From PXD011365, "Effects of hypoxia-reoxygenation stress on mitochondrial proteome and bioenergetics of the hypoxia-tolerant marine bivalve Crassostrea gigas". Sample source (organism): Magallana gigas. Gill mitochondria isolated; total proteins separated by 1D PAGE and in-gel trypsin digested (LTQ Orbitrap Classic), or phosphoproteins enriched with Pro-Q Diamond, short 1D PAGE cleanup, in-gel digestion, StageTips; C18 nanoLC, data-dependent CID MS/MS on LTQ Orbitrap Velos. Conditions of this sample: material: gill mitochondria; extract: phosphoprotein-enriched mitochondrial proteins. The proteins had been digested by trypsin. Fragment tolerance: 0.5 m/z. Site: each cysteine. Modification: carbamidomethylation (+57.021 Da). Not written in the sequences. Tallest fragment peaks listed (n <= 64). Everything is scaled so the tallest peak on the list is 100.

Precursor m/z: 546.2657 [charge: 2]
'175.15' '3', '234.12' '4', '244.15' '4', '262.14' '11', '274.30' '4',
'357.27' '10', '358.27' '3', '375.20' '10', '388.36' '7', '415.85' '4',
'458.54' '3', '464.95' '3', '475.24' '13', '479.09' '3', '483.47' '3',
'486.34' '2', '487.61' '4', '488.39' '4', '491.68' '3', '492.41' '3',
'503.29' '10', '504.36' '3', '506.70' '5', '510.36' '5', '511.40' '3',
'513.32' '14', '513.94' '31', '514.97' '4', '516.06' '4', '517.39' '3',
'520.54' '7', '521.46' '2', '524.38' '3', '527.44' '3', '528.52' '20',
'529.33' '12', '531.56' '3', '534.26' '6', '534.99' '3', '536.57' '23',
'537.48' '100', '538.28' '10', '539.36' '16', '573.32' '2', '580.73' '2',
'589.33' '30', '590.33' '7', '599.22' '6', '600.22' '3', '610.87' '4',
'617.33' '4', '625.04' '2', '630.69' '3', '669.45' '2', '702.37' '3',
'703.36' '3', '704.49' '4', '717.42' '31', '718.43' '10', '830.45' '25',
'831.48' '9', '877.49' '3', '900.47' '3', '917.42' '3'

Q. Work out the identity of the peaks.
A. 175.15 = y1, 274.30 = y2, 388.36 = y3, 475.24 = y4, 589.33 = y5, 717.42 = y6, 830.45 = y7, 262.14 = b2, 375.20 = b3, 503.29 = b4, 617.33 = b5, 704.49 = b6, 917.42 = b8, 244.15 = b2-H2O, 357.27 = b3-H2O, 486.34 = b4-NH3, 599.22 = b5-H2O, 900.47 = b8-NH3, 234.12 = a2, 537.48 = parent-H2O^2, 358.27 = b3-H2O+i, 504.36 = b4+i, 590.33 = y5+i, 718.43 = y6+i, 831.48 = y7+i

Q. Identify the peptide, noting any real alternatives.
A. CTLQNSNVR 99%

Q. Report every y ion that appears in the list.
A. y1, y2, y3, y4, y5, y6 and y7.

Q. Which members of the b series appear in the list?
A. b2, b3, b4, b5, b6 and b8.

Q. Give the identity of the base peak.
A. The ion at m/z 537.48 is parent-H2O^2, corresponding to the whole peptide after loss of water.

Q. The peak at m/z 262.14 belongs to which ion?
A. mz=262.14; ion=b2; description=the first 2 residues (CT), charge 1+